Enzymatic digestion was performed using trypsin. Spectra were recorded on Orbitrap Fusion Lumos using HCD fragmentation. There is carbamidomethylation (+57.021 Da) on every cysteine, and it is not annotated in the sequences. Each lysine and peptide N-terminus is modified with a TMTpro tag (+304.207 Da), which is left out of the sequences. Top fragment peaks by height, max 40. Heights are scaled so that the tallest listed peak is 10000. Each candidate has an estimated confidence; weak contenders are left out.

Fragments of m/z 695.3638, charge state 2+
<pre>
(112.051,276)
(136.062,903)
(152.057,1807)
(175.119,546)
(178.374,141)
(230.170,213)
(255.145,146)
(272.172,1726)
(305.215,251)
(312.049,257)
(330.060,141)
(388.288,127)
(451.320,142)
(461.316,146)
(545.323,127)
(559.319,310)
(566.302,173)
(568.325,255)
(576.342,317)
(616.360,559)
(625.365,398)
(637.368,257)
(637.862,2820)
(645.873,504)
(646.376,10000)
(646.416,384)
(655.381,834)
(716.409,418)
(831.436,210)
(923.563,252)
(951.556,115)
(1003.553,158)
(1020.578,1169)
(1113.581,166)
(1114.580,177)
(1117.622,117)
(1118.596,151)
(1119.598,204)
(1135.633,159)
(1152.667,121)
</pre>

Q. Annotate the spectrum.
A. {"y1 +R": 175.12, "y2 +P": 272.17, "b1 +R": 461.32, "b2 +D": 576.34, "b5 +VYL": 951.56, "y2-NH3": 255.15, "y6-H3PO4": 716.41, "y7-H3PO4": 831.44, "b2-NH3": 559.32, "b6-H3PO4": 1020.58, "b7-H3PO4": 1117.62, "a5": 923.56, "p-H3PO4++": 646.38, "tag ion": 305.22}

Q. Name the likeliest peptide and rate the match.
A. RDVYLS[Phospho]PR - secure